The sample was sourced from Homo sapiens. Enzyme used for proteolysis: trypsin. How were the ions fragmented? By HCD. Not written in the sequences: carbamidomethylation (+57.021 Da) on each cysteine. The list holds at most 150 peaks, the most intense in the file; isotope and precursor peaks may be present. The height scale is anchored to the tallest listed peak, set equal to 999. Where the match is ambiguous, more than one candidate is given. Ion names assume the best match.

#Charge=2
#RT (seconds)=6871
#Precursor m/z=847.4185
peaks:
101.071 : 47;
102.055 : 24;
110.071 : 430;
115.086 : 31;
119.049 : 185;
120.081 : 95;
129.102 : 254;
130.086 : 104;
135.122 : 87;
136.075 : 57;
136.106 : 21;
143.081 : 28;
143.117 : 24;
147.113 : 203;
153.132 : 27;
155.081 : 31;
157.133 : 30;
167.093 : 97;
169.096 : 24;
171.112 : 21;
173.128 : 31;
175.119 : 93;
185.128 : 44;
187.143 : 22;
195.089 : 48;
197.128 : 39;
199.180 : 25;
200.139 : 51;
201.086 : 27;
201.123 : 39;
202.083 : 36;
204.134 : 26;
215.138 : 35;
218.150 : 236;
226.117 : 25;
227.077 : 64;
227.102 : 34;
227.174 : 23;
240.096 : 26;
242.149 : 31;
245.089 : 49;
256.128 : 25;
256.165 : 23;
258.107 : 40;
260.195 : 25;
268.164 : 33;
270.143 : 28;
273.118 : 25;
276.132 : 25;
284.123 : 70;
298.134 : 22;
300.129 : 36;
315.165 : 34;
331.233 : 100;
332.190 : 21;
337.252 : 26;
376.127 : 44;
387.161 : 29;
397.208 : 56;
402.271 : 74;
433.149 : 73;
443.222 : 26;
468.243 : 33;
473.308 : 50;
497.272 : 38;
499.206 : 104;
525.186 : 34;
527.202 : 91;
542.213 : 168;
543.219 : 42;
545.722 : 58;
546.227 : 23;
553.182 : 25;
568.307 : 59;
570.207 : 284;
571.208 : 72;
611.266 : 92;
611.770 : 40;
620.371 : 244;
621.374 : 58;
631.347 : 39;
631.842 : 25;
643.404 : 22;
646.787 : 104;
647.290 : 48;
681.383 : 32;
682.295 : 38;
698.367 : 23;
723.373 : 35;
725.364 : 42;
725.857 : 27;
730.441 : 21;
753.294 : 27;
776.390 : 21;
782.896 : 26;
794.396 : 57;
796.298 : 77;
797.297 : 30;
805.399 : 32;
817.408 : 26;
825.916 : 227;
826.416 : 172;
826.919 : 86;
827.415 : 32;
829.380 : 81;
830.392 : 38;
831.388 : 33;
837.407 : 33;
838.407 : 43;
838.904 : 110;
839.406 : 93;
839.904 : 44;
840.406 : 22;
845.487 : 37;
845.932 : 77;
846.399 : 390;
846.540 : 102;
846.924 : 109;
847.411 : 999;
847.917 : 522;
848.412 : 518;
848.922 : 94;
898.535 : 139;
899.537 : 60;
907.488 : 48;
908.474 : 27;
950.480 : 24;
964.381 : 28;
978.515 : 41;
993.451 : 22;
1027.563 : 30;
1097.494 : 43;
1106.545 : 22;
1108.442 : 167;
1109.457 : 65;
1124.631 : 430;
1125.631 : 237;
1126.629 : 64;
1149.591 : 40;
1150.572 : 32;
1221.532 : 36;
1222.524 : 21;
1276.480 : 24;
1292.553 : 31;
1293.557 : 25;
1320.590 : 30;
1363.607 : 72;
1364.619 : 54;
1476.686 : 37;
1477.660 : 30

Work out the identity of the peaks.
147.113: y1 +K
218.150: y2 +A
331.233: y3 +L
402.271: y4 +A
473.308: y5 +A
643.404: y7 +GL
730.441: y8 +S
898.535: y10 +PA
1027.563: y11 +E
1124.631: y12 +P
631.347: y13^2 +H
245.089: b2 +[+43.0058]-SN
376.127: b3 +M
433.149: b4 +G
570.207: b5 +H
796.298: b7 +PE
964.381: b9 +PA
1108.442: b11 +SG
1221.532: b12 +L
611.266: b12^2
1292.553: b13 +A
646.787: b13^2
1363.607: b14 +A
682.295: b14^2
1476.686: b15 +L
129.102: y1-H2O
130.086: y1-NH3
200.139: y2-H2O
201.123: y2-NH3
227.077: b2-H2O
553.182: b5-NH3
545.722: b11-H2O^2
542.213: a5
838.407: precursor-H2O^2
838.904: precursor-NH3^2
115.086: int AA-CO
143.081: int AA
143.117: int GL-CO
157.133: int LA-CO
167.093: int GH-CO
169.096: int PA
171.112: int GL
185.128: int LA
195.089: int GH
227.102: int PE
242.149: int GLA
256.128: int PAS
256.165: int LAA
497.272: int PASGLA
102.055: imm(E)
110.071: imm(H)
543.219: a5 M+1
546.227: b11-H2O^2 M+1
571.208: b5 M+1
611.770: b12^2 M+1
647.290: b13^2 M+1
797.297: b7 M+1
839.406: precursor-NH3^2 M+1
839.904: precursor-NH3^2 M+2
840.406: precursor-NH3^2 M+3
899.537: y10 M+1
1125.631: y12 M+1
1126.629: y12 M+2
1293.557: b13 M+1
1364.619: b14 M+1

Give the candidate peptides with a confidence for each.
1. [+43.0058]-SNMGHPEPASGLAALAK | 0.99

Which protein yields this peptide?
Fatty acid synthase (FASN, P49327), residues 327 to 343.

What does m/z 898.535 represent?
m/z 898.535 is identified as y10, representing the last 10 residues (PASGLAALAK), charge 1+.

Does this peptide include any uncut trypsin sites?
There are none.

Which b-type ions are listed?
b2, b3, b4, b5, b7, b9, b11, b12, b13, b14 and b15.